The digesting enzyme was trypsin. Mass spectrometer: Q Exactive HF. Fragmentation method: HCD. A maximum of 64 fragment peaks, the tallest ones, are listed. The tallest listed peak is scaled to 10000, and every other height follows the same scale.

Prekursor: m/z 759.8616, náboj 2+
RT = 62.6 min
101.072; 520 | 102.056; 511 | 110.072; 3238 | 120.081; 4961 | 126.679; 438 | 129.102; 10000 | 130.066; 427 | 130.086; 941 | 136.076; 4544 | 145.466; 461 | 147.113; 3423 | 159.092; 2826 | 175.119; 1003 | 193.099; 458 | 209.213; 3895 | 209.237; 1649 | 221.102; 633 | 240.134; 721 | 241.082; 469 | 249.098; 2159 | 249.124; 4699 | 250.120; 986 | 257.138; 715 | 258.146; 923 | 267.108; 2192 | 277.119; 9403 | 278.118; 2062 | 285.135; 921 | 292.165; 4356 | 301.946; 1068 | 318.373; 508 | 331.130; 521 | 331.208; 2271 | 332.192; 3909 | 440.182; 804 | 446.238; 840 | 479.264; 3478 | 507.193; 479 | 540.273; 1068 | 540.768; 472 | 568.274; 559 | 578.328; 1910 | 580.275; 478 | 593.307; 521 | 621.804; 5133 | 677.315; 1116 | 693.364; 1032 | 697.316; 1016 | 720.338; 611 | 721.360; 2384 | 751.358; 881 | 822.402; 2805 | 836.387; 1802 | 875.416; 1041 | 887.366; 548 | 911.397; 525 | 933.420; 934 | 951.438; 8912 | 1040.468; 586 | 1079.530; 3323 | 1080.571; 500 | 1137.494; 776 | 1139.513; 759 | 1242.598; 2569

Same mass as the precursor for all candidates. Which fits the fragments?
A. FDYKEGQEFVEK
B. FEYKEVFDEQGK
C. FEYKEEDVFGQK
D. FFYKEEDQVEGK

C. The b and y ions that match come to 1 for A, 12 for B, 16 for C and 2 for D.

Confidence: 99%
Fragment ions: immonium Q 101.072, immonium E 102.056, immonium F 120.081, y1-H2O+ 129.102, y1-NH3+ 130.086, immonium Y 136.076, y1+ 147.113, a2+ 249.124, y2-NH3+ 258.146, b2+ 277.119, internal-YK 292.165, y3+ 332.192, b3+ 440.182, y4+ 479.264, y9++ 540.273, b4+ 568.274, y5+ 578.328, y10++ 621.804, y11-H2O++ 677.315, y6+ 693.364, b5+ 697.316, parent-NH3++ 751.358, y7+ 822.402, y8-H2O+ 933.420, y8+ 951.438, b8+ 1040.468, y9+ 1079.530, y10+ 1242.598